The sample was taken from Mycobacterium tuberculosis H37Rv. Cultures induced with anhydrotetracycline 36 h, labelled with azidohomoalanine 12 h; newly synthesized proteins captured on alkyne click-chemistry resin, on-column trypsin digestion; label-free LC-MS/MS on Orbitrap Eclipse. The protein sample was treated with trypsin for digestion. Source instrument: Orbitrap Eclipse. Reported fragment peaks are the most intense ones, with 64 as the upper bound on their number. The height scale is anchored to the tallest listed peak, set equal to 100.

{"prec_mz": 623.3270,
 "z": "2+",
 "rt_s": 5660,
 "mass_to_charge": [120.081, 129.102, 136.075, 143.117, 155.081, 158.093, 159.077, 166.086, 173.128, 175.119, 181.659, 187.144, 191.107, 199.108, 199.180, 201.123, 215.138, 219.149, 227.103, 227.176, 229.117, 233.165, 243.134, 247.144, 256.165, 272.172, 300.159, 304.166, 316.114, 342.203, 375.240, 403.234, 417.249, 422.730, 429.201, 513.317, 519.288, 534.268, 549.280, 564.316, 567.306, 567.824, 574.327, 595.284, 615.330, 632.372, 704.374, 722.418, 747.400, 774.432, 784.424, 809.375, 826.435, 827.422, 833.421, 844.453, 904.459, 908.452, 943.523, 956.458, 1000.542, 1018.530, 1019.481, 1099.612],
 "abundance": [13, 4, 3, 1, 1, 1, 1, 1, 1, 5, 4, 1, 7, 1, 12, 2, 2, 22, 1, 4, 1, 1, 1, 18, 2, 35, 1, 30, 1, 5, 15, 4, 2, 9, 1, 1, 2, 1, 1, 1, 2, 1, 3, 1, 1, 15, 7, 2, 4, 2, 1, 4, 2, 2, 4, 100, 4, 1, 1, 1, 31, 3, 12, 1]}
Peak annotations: 175.119 y1 +R | 272.172 y2 +P | 534.268 y4 +FD | 704.374 y6 +GL | 833.421 y7 +E | 904.459 y8 +A | 1019.481 y9 +D | 227.176 b2 +LL | 342.203 b3 +D | 158.093 y1-17 | 199.180 a2 | 316.114 int. DAE | 429.201 int. LDAE | 120.081 F immonium
Sequence: LLDAEGLFDPR
Est. probability: 0.99
Modifications: none | Monoisotopic mass: 1244.6401 Da | Precursor mass error: -0.5 ppm | Matched intensity: 25% | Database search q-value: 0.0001 | Protein: Exodeoxyribonuclease 7 large subunit (xseA, P9WF31) | Residues: 122-132
Further peaks fit a co-eluting peptide: FVGVPDLSSLGR, charge 2, m/z 623.84; its peaks: 247.144 b2 | 304.166 b3 | 403.234 b4 | 519.288 y5 | 632.372 y6 | 747.400 y7 | 844.453 y8 | 943.523 y9 | 1000.542 y10 | 1099.612 y11